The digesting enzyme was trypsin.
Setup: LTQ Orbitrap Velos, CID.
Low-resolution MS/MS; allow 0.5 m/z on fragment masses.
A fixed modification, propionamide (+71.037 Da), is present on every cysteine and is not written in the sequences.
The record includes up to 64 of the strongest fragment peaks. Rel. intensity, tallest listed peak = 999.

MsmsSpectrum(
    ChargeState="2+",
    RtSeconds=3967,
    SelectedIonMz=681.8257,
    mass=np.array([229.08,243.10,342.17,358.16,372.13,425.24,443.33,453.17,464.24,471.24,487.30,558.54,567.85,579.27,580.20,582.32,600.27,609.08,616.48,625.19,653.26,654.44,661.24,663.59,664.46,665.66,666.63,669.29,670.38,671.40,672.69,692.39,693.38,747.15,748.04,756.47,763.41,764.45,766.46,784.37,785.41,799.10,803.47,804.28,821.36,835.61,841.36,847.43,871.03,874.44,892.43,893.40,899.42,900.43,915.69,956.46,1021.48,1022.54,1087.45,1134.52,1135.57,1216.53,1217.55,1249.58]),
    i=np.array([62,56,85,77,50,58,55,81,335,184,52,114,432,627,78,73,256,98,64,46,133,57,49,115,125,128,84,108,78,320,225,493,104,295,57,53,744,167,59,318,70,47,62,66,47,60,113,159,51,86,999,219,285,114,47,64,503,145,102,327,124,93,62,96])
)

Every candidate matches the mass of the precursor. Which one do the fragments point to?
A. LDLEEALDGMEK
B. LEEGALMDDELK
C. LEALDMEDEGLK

It's A: LDLEEALDGMEK. Matched b and y ions: 20 for A, 5 for B and 5 for C.

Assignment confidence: very strong, 99%
Ion assignments: 464.24: y4, 579.27: y5, 692.39: y6, 763.41: y7, 892.43: y8, 1021.48: y9, 1134.52: y10, 567.85: y10++, 1249.58: y11, 229.08: b2, 342.17: b3, 471.24: b4, 600.27: b5, 671.40: b6, 784.37: b7, 899.42: b8, 956.46: b9, 1087.45: b10, 1216.53: b11, 874.44: y8-H2O, 453.17: b4-H2O, 582.32: b5-H2O, 653.26: b6-H2O, 766.46: b7-H2O, 443.33: a4, 756.47: a7, 672.69: p-H2O++, 580.20: y5 iso1, 654.44: b6-H2O iso1, 693.38: y6 iso1, 764.45: y7 iso1, 785.41: b7 iso1, 893.40: y8 iso1, 900.43: b8 iso1, 1022.54: y9 iso1, 1135.57: y10 iso1, 1217.55: b11 iso1